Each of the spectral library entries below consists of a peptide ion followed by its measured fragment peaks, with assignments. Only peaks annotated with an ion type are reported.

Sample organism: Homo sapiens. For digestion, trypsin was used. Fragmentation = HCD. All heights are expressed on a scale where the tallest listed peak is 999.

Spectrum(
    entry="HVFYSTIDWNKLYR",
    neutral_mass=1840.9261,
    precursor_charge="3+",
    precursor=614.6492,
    moz=np.array([110.072,120.081,136.076,159.092,175.120,209.140,237.135,338.183,451.266,579.360,693.408,717.332,803.408,852.938,879.486,963.458,994.512]),
    int=np.array([999,661,967,415,317,752,684,132,177,157,209,230,526,169,242,195,413]),
    ann=["immonium H","immonium F","immonium Y","immonium W","y1","a2","b2","y2","y3","y4","y5","b6-18","y12^2","y13^2","y6","b8","y7"]
)
Estimated probability: 99%

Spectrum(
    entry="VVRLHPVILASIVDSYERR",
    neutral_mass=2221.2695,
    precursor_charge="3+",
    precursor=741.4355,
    moz=np.array([136.077,166.115,175.120,331.221,355.247,355.684,401.262,457.803,514.344,549.861,584.375,605.393,710.360,735.432,735.763,808.357,907.433,934.534,1024.590,1107.561,1512.938]),
    int=np.array([191,258,248,116,106,999,226,298,134,99,207,267,82,150,400,89,143,146,111,80,288]),
    ann=["immonium Y","y2^2","y1","y2","b3","y5^2","b7^2","b8^2","b9^2","b10^2","b11-18^2","b5","y5","precursor-18^3","precursor-17^3","y6-17","y7-17","y16^2","b18^2","y9-17","b14"]
)
Estimated probability: 99%

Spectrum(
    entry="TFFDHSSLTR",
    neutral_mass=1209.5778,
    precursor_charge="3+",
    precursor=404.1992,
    moz=np.array([110.071,120.081,175.118,221.128,225.097,235.107,249.122,253.092,259.139,263.102,276.165,341.684,350.689,389.250,399.197,400.159,408.203,472.731,476.281,481.737,545.304,546.261,555.271,563.313,700.370,815.397]),
    int=np.array([241,474,114,999,80,43,65,103,51,29,53,232,539,59,139,95,226,233,260,497,43,39,217,697,233,158]),
    ann=["immonium H","immonium F","y1","a2","int HS","int FD-28","b2","int DH","y2-17","int FD","y2","y6-18^2","y6^2","y3","y7-18^2","int FDH","y7^2","y8-18^2","y4","y8^2","y5-18","y9-18^2","y9^2","y5","y6","y7"]
)
Estimated probability: 99%

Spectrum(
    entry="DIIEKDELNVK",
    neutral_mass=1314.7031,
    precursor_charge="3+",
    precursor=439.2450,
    moz=np.array([129.103,130.087,147.113,201.124,215.140,229.119,243.135,246.180,423.239,478.758,487.761,544.307,602.347,717.379,845.475,974.515]),
    int=np.array([362,102,201,999,154,113,108,35,179,147,49,235,41,292,163,106]),
    ann=["y1-18","y1-17","y1","a2","int IE-28","b2","int IE","y2","y7^2","b8^2","y8^2","y9^2","y5","y6","y7","y8"]
)
Estimated probability: 99%

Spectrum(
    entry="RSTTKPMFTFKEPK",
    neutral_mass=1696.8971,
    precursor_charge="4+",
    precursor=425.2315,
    moz=np.array([120.081,129.102,130.087,147.112,226.155,244.165,345.186,355.198,375.533,418.241,446.236,501.304,562.794,574.332,896.492,1027.541]),
    int=np.array([500,999,80,137,112,285,44,63,57,66,175,47,67,186,161,48]),
    ann=["immonium F","y1-18","y1-17","y1","y2-18","y2","b3","y3-18","y9^3","a4","b4","y4","y9^2","b5","y7","y8"]
)
Estimated probability: 99%